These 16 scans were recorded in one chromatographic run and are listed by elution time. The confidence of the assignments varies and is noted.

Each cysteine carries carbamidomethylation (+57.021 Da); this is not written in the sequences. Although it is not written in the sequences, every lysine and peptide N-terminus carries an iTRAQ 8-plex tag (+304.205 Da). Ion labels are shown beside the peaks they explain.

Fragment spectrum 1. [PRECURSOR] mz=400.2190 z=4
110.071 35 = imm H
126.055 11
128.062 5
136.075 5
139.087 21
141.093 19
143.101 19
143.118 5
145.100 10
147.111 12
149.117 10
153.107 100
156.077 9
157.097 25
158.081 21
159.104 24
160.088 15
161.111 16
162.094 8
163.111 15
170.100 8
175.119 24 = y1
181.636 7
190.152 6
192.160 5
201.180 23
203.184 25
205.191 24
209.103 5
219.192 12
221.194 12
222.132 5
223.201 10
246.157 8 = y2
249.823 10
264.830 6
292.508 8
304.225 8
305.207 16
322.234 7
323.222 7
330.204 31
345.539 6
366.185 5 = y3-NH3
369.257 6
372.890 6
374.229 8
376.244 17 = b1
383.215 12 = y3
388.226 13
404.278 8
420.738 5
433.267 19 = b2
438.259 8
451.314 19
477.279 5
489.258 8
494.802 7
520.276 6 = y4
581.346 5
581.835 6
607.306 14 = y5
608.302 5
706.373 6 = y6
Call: AGLTDQVSHHAR isolated at M+2, 0.99
Chemical formula: C60[13C]7H110N23[15N]O21 | Explained intensity: 17% | Bond coverage: 8 of 11 | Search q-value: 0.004

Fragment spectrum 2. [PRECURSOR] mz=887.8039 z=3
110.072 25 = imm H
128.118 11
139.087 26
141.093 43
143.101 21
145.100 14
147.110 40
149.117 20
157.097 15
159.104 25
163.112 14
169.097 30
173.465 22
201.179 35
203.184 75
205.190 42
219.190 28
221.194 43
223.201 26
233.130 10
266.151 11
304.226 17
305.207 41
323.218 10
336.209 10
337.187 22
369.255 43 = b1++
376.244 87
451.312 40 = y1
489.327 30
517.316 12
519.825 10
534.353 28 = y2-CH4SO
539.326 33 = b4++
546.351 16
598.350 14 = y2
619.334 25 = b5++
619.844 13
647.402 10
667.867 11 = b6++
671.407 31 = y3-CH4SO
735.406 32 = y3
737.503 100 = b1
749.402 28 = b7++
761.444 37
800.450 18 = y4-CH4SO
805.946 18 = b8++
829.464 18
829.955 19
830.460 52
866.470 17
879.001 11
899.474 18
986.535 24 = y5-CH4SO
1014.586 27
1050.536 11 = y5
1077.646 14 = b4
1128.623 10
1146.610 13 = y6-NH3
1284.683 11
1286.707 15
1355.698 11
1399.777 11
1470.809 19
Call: KPQDCPYLWEHM(+15.99)K isolated at M+1, 0.99
Chemical formula: C99[13C]21H186N29[15N]3O31S2 | Explained intensity: 31% | Bond coverage: 9 of 12 | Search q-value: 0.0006

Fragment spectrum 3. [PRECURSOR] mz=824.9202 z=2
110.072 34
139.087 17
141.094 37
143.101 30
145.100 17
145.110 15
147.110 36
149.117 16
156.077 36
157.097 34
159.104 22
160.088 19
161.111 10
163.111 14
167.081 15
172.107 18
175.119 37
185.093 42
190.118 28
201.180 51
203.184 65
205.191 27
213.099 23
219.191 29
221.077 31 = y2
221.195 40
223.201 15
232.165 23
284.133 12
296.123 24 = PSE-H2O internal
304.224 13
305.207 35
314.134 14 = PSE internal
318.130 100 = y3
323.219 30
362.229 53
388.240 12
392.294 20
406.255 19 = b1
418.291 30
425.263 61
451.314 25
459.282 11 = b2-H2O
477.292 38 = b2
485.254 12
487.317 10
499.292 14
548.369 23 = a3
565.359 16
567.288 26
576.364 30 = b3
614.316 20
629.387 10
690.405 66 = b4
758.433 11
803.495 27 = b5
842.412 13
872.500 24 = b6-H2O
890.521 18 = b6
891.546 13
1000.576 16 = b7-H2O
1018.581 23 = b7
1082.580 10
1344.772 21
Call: TAVNISQPSEPSD, 0.99
Chemical formula: C62[13C]7H113N18[15N]O27 | Explained intensity: 28% | Bond coverage: 9 of 12 | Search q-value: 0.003

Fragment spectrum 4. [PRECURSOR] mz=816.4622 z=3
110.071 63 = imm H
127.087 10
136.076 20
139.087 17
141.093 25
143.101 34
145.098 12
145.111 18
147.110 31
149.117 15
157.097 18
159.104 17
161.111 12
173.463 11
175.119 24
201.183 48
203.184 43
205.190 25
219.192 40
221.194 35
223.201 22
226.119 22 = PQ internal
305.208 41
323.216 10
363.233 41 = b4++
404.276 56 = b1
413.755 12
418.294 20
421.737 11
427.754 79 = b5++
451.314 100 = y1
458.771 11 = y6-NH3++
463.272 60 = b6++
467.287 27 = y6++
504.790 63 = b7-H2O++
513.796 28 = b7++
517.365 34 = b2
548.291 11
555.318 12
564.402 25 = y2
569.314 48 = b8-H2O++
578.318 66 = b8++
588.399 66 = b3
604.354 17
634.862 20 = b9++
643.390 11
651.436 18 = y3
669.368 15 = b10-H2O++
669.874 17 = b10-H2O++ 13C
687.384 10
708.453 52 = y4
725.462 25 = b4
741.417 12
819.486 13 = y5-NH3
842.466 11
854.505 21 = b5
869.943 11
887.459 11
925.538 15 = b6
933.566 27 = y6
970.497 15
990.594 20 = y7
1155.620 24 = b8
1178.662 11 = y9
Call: VLAHEATELSTGPQGSLK isolated at M+1, 0.99
Chemical formula: C93[13C]14H180N28[15N]2O34 | Explained intensity: 61% | Bond coverage: 15 of 17 | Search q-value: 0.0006

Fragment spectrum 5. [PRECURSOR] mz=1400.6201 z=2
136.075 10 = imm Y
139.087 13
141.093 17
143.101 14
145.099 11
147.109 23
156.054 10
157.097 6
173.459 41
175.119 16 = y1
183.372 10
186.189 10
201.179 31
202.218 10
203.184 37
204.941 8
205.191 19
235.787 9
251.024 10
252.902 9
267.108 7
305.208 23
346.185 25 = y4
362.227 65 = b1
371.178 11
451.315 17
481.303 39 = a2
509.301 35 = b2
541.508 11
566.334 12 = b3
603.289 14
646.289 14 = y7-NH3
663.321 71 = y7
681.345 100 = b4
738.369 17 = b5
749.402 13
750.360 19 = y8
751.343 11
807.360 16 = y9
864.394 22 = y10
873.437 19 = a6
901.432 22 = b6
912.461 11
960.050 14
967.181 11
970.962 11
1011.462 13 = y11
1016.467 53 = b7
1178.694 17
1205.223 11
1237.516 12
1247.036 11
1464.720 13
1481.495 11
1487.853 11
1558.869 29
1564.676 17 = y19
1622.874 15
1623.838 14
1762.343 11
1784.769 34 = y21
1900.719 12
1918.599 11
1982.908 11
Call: GFGDGYN(+0.98)GYGGGPGGGNFGGSPGYGGGR, 0.85; something unlisted, 0.15
Chemical formula: C115[13C]7H166N35[15N]O41 | Explained intensity: 50% | Bond coverage: 15 of 27

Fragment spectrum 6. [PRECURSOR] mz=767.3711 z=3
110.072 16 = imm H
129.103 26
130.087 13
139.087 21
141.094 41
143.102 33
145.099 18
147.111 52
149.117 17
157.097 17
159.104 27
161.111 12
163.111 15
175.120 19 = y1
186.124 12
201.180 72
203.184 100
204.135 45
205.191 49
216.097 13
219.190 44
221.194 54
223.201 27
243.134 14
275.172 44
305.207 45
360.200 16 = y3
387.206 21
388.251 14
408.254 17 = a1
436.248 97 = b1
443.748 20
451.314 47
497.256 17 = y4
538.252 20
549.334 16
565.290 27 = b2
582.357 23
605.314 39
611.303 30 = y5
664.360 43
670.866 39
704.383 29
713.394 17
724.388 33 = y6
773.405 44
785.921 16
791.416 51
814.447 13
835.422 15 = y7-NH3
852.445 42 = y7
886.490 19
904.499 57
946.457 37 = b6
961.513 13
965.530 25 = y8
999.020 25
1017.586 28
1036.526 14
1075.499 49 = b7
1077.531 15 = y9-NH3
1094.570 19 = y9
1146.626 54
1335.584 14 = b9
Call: MEGD(-18.01)LNEMEIQLNHANR, 0.75; something unlisted, 0.25

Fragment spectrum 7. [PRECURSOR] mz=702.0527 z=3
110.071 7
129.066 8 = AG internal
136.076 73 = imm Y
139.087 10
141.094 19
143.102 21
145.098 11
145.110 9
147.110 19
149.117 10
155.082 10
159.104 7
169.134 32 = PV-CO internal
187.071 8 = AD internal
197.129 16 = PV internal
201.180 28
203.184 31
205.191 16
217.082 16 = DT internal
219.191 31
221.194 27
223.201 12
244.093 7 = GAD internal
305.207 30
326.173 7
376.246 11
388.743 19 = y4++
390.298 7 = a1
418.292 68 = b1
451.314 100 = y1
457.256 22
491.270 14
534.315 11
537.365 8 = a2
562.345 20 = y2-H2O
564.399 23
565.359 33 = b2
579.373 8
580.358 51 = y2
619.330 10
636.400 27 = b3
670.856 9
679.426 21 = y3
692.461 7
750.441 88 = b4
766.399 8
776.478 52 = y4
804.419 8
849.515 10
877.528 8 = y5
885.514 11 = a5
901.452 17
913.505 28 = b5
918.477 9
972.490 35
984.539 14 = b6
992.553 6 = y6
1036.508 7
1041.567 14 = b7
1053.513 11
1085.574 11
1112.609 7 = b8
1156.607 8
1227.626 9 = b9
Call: LFANYAGADTPVEK, 0.99
Chemical formula: C82[13C]14H150N22[15N]2O28 | Explained intensity: 58% | Bond coverage: 13 of 13 | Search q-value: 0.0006

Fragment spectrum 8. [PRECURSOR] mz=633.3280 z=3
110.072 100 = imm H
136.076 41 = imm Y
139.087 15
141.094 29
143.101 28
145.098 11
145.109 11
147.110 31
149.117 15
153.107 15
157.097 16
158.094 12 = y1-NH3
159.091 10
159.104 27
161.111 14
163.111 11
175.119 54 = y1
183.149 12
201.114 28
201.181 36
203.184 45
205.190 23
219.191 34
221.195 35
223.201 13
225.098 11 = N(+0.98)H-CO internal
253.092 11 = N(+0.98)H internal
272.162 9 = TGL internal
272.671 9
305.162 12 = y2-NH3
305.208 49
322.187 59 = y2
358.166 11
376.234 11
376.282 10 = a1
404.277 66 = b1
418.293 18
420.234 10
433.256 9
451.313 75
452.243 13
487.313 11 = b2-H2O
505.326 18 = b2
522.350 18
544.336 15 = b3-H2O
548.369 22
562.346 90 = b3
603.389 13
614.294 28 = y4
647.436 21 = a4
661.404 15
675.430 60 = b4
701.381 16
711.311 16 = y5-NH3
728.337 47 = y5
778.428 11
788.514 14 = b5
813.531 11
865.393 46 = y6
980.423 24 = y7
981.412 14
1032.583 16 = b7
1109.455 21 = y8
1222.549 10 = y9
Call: VTGLLEN(+0.98)HNYEFR isolated at M+1, 0.90
Chemical formula: C78[13C]7H129N22[15N]O26 | Explained intensity: 51% | Bond coverage: 11 of 12

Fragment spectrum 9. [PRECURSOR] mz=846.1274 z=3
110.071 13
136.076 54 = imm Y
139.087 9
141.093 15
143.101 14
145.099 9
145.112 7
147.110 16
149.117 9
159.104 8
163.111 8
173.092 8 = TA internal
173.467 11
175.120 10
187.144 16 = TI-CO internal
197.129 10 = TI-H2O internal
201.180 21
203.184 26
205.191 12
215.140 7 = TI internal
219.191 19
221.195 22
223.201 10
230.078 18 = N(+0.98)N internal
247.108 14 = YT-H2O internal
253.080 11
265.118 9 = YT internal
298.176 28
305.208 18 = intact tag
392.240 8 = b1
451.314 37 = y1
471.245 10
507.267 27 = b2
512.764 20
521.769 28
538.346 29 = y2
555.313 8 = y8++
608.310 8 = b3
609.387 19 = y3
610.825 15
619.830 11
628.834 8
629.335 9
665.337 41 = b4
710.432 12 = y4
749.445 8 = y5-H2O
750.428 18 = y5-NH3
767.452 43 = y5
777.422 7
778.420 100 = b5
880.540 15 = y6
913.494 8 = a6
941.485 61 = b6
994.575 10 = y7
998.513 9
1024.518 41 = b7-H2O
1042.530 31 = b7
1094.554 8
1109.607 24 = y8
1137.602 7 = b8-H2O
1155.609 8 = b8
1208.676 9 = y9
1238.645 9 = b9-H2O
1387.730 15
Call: SDTGLYTITAVN(+0.98)NLGTASK isolated at M+1, 0.85; SDTGLYTITAVNN(+0.98)LGTASK isolated at M+1, 0.05
Chemical formula: C96[13C]14H183N27[15N]2O38 | Explained intensity: 64% | Bond coverage: 17 of 18

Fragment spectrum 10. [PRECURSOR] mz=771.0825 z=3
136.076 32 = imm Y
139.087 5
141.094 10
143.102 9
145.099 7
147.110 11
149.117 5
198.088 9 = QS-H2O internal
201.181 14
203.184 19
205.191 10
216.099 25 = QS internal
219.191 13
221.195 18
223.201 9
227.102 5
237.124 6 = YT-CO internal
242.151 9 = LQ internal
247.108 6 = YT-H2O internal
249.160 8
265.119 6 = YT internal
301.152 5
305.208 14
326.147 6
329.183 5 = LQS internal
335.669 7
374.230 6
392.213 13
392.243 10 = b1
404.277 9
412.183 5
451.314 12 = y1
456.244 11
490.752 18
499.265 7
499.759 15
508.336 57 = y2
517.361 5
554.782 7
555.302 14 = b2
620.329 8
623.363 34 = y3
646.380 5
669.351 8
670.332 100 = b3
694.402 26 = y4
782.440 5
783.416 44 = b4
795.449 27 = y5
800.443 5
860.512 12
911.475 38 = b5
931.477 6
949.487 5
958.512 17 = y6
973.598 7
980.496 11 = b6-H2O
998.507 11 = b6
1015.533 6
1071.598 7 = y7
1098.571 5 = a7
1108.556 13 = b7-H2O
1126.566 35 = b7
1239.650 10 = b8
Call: SYDLQSQILYTADGK isolated at M+1, 0.99
Chemical formula: C89[13C]14H164N24[15N]2O33 | Explained intensity: 63% | Bond coverage: 14 of 14 | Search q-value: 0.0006

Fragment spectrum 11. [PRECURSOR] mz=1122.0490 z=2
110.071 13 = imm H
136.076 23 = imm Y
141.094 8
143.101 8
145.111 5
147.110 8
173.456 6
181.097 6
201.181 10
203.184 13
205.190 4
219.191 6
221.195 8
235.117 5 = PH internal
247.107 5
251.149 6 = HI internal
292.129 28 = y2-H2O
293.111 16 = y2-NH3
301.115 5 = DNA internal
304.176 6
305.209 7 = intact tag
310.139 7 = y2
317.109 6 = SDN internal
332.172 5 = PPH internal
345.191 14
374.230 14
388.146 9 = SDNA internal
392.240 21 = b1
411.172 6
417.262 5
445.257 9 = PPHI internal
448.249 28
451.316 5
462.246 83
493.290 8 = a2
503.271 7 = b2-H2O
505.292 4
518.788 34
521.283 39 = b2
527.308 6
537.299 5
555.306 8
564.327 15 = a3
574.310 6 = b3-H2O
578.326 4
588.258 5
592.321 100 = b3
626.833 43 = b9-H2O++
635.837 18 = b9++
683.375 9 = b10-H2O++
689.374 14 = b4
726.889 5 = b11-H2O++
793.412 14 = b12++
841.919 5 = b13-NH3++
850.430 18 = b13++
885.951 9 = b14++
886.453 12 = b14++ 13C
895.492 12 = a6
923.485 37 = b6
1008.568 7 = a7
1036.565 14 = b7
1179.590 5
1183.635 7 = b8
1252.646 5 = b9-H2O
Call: SEAPPHIFSISDNAYQY, 0.99
Chemical formula: C95[13C]7H147N24[15N]O32 | Explained intensity: 64% | Bond coverage: 12 of 16 | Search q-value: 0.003

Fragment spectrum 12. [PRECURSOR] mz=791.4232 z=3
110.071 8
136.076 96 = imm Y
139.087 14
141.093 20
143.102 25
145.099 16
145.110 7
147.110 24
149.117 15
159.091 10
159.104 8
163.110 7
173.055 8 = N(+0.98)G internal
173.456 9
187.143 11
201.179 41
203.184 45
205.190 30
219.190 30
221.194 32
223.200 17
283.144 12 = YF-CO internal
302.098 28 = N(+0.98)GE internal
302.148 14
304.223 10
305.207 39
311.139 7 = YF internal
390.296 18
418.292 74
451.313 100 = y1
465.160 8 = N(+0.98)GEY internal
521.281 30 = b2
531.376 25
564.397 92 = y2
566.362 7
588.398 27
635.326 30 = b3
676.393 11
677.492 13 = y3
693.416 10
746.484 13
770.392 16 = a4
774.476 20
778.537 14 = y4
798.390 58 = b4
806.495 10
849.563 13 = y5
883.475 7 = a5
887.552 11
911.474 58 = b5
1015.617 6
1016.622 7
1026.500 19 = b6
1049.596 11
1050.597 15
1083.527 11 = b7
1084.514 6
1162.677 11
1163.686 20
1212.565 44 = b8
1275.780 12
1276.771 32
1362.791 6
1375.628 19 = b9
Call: TDNYIN(+0.98)GEYFATIIK isolated at M+1, 0.90
Chemical formula: C95[13C]14H167N23[15N]2O33 | Explained intensity: 47% | Bond coverage: 13 of 14

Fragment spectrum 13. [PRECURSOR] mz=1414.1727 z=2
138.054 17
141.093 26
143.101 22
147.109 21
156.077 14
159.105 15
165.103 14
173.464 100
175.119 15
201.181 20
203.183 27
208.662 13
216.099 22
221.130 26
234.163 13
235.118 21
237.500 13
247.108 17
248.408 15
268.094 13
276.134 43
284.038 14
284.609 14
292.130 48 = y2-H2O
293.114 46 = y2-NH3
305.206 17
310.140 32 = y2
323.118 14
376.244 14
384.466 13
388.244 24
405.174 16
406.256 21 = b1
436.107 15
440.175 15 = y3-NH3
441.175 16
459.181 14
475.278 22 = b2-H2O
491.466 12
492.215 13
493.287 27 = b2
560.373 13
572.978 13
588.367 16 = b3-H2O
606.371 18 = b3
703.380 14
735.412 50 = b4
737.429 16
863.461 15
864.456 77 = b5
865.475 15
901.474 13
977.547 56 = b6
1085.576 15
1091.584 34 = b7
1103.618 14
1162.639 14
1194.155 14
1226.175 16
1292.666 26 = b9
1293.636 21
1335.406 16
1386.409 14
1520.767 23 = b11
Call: TSIEELNSNIDSVSQSSSSTFQY, 0.90
Chemical formula: C112[13C]7H187N30[15N]O48 | Explained intensity: 36% | Bond coverage: 10 of 22 | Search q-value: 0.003

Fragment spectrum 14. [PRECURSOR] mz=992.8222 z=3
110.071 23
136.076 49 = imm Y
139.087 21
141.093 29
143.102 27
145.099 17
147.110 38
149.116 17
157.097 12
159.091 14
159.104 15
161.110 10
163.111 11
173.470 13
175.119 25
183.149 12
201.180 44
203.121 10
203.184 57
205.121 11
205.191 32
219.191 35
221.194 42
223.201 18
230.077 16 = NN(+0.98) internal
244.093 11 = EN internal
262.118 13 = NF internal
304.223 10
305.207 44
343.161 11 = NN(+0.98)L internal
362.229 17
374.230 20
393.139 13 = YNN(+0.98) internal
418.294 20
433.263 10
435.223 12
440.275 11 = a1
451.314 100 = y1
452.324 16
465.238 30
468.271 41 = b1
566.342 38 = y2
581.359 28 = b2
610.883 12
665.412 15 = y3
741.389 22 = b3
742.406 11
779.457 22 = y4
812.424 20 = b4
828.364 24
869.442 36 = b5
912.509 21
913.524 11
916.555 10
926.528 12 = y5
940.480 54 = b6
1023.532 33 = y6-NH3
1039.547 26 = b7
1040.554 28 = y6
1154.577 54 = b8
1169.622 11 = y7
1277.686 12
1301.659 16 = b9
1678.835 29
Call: YLCAGAVDFYNN(+0.98)LENFNVDK isolated at M+1, 0.45; YLCAGAVDFYN(+0.98)NLENFNVDK isolated at M+1, 0.40; YLCAGAVDFYNNLENFNVDK isolated at M+2, 0.05
The extra dalton could be deamidation or an isotope peak.

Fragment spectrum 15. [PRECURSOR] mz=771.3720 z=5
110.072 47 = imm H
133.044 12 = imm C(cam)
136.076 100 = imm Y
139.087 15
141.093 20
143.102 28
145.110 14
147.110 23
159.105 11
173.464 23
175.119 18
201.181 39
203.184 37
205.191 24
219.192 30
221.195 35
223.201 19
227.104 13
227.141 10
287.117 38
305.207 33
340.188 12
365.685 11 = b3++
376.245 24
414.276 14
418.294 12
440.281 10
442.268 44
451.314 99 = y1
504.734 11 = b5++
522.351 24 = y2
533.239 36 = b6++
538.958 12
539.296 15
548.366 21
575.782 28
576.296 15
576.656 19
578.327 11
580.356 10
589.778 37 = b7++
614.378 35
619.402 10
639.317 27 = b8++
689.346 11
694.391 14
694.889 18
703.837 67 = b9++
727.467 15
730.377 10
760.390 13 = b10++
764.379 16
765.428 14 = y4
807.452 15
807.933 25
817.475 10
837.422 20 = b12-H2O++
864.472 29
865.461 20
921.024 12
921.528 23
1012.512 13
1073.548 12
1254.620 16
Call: CHQYDGLVELATICALCNDSALDYNEAK isolated at M+1, 0.70; CHQYDGLVELATICALCN(+0.98)DSALDYNEAK, 0.15
The extra dalton could be deamidation or an isotope peak.

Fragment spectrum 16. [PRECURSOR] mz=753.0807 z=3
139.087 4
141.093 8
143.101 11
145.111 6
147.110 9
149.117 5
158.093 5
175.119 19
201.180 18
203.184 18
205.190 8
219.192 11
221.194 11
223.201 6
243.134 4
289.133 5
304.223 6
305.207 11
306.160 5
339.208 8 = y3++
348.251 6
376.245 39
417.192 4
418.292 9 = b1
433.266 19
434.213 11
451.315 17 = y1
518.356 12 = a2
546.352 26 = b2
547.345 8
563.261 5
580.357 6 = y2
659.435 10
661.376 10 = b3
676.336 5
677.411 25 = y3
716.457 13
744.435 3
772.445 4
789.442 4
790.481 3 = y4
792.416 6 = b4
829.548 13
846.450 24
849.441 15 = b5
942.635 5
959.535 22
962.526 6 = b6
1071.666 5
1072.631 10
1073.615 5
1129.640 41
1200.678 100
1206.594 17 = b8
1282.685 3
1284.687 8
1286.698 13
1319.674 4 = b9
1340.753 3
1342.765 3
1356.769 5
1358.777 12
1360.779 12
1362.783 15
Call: LQDMGLEDLFIPEK isolated at M+1, 0.99
Chemical formula: C88[13C]14H166N22[15N]2O30S | Explained intensity: 22% | Bond coverage: 12 of 13 | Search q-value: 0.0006 | Protein's organism: Sus scrofa

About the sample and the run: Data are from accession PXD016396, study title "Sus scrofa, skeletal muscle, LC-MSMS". Organism(s): Sus scrofa domesticus. Recorded for this sample: run type: fraction series; strain: Duroc x Landrace x Large White crossbred; material: longissimus dorsi skeletal muscle; multiplexed diets: control (1.31% lysine), lysine deficiency (0.83% lysine), lysine rescue, pooled reference; fraction: 14. Proteins were cut into peptides with trypsin. Mass spectrometer Orbitrap Fusion, fragmentation HCD.